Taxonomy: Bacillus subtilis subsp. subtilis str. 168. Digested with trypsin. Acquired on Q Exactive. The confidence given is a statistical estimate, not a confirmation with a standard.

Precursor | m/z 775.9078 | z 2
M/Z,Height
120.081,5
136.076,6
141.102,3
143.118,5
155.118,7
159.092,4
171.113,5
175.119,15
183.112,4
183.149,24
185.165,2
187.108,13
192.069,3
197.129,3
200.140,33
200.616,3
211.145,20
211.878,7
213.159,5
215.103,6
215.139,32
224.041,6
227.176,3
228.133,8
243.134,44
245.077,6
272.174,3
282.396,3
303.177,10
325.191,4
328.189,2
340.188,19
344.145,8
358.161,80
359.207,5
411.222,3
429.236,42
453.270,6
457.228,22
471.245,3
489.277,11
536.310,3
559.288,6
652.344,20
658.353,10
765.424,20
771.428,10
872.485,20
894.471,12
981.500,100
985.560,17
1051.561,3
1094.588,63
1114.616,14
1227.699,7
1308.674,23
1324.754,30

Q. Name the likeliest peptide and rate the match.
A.
1) LEDVISEIYSVGAR (prob. 99%)

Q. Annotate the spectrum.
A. 136.076 [Y immonium]; 175.119 [y1+]; 185.165 [int VI-CO]; 187.108 [int SV]; 213.159 [int VI]; 215.103 [int DV]; 215.139 [a2+]; 228.133 [int VGA]; 243.134 [b2+]; 245.077 [int ED]; 303.177 [y3+]; 328.189 [int DVI]; 344.145 [int EDV]; 358.161 [b3+]; 429.236 [a4+]; 457.228 [b4+]; 489.277 [y5+]; 652.344 [y6+]; 765.424 [y7+]; 894.471 [y8+]; 981.500 [y9+]; 1094.588 [y10+]; 1308.674 [y12+]

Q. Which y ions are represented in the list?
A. y1, y3, y5, y6, y7, y8, y9, y10 and y12.

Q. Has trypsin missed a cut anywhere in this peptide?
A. None were missed.

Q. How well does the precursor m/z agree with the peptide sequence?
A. A theoretical m/z of 775.9067 puts the error at +1.5 ppm.

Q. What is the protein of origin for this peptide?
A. DNA mismatch repair protein MutS (mutS, P49849), residues 157 to 170.